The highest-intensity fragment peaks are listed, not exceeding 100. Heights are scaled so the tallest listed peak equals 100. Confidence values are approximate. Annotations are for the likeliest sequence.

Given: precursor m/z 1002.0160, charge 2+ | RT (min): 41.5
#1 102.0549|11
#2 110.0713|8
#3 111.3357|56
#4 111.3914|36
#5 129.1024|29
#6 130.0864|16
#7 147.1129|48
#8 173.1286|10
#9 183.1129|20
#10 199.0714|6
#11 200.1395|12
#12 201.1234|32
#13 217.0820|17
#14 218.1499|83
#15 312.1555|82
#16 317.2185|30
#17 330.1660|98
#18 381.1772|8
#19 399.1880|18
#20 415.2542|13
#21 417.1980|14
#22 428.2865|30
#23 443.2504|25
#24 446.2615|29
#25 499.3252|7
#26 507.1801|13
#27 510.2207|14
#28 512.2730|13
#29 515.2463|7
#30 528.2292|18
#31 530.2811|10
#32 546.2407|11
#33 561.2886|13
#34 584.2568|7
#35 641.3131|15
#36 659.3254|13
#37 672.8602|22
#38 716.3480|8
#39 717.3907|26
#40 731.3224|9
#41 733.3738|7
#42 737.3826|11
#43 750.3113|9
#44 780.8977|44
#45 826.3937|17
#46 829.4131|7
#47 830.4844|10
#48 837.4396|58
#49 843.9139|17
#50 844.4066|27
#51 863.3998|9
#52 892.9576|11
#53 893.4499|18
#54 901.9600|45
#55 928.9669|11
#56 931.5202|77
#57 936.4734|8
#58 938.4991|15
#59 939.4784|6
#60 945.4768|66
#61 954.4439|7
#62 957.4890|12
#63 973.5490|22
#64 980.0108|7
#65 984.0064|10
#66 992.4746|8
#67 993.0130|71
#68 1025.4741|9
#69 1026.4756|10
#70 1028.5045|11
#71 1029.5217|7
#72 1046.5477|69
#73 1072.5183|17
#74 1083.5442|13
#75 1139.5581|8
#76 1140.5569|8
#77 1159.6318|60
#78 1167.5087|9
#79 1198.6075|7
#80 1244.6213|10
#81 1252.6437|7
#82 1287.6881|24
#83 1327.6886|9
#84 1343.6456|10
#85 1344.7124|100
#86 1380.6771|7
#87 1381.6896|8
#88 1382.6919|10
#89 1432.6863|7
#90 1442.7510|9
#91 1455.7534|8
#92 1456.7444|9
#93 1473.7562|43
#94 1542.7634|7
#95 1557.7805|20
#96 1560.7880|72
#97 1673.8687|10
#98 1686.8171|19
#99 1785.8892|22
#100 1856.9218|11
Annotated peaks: 147.1129: y1+ +K; 218.1499: y2+ +A; 317.2185: y3+ +V; 446.2615: y4+ +E; 561.2886: y5+ +D; 717.3907: y6+ +R; 931.5202: y8+ +TL; 1046.5477: y9+ +D; 1159.6318: y10+ +I; 1287.6881: y11+ +Q; 1344.7124: y12+ +G; 672.8602: y12++; 1473.7562: y13+ +E; 737.3826: y13++; 1560.7880: y14+ +S; 780.8977: y14++; 1673.8687: y15+ +L; 837.4396: y15++; 901.9600: y16++ +E; 945.4768: y17++ +S; 201.1234: b2+ +IS; 330.1660: b3+ +E; 443.2504: b4+ +L; 530.2811: b5+ +S; 659.3254: b6+ +E; 716.3480: b7+ +G; 844.4066: b8+ +Q; 957.4890: b9+ +I; 1072.5183: b10+ +D; 1442.7510: b13+ +TLR; 1557.7805: b14+ +D; 1686.8171: b15+ +E; 843.9139: b15++; 1785.8892: b16+ +V; 893.4499: b16++; 1856.9218: b17+ +A; 928.9669: b17++; 129.1024: y1-H2O+; 130.0864: y1-NH3+; 200.1395: y2-H2O+; 1029.5217: y9-NH3+; 1327.6886: y12-NH3+; 1455.7534: y13-H2O+; 1542.7634: y14-H2O+; 892.9576: y16-H2O++; 936.4734: y17-H2O++; 183.1129: b2-H2O+; 312.1555: b3-H2O+; 512.2730: b5-H2O+; 641.3131: b6-H2O+; 826.3937: b8-H2O+; 939.4784: b9-H2O+; 173.1286: a2+; 415.2542: a4+; 993.0130: precursor-H2O++; 199.0714: internal SE-H2O; 217.0820: internal SE; 417.1980: internal SELS; 102.0549: E immonium; 1456.7444: y13-H2O+ M+1
Candidate sequences: {"ISELSEGQIDTLRDEVAK": 0.99}
PTMs: none | Chemical formula: C84H143N23O33 | Calculated monoisotopic mass: 2002.0219 Da | Explained intensity: 78% | Bonds covered: 16 of 17 | Observed mass: 2002.017 Da | Order taken from the database: T11-L12

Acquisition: For digestion, trypsin was used. Instrument = Orbitrap Exploris 480; fragmentation = HCD.